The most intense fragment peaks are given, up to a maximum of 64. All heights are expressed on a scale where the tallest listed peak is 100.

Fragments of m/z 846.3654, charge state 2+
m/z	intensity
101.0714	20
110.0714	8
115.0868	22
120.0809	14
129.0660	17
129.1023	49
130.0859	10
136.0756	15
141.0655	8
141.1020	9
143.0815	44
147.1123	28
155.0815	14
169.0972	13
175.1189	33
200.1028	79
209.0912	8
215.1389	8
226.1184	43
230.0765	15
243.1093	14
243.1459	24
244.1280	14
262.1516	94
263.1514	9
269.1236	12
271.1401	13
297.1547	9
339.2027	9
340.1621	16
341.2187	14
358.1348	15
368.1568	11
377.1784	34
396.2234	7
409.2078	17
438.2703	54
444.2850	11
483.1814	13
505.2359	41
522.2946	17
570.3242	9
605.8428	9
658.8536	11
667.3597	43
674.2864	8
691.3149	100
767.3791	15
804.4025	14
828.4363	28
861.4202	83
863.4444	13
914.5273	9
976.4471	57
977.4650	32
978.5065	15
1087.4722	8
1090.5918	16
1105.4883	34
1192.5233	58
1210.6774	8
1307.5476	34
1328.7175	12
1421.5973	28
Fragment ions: 101.0714: imm Q | 115.0868: a2 | 129.0660: internal AG | 143.0815: b2 | 175.1189: y1 | 200.1028: b3 | 230.0765: internal ND | 243.1093: internal GAN | 243.1459: a4 | 262.1516: y2 | 271.1401: b4 | 358.1348: internal GAND | 368.1568: b5-NH3 | 377.1784: y3 | 483.1814: b6-NH3 | 505.2359: y4 | 674.2864: y5-NH3 | 691.3149: y5 | 804.4025: y6 | 861.4202: y7 | 976.4471: y8 | 1087.4722: y9-H2O | 1105.4883: y9 | 1192.5233: y10 | 1307.5476: y11 | 1421.5973: y12
Match: AAGANDSEN[Deamidated]GIWQDSR
Confidence in the match: 99%
Chemical formula: C68H102N22O29
Monoisotopic mass: 1690.7183 Da
Mass error: -1.2 ppm
Cleavages seen: 14 of 15
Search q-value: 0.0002
Taxon: Drosophila melanogaster
Residues the ladder does not order: none

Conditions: Sample species: Drosophila melanogaster. Protein cleavage by trypsin. MS2 spectra: HCD, acquired on Q Exactive.